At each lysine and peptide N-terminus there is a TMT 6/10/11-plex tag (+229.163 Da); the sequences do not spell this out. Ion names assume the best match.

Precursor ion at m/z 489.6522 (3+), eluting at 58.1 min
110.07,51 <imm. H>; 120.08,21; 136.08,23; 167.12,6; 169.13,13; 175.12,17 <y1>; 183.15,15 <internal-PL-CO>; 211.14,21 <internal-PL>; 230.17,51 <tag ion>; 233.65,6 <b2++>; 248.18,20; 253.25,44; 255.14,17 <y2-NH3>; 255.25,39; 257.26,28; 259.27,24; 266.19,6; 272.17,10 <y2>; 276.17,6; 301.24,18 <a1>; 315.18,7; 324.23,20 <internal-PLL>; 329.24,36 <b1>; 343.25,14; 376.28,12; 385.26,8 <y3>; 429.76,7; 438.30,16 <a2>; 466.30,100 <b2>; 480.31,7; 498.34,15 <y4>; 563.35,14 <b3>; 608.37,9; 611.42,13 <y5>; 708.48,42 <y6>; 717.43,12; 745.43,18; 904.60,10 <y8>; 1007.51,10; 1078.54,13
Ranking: {"VHPPVPLLLPR": 0.99}
Modified residues: only the fixed ones
Theoretical neutral mass: 1465.9336 Da
Intensity explained: 59%
Bonds covered: 9 of 10
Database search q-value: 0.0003
Organism: Pisum sativum

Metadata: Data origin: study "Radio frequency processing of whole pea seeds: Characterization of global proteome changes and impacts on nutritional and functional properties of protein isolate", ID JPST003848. Origin (species): Lathyrus oleraceus subsp. oleraceus. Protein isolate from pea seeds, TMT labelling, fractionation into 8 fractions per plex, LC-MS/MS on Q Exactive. Sample details: material: seed protein isolate. Proteins were digested with trypsin. Spectrometer: Q Exactive.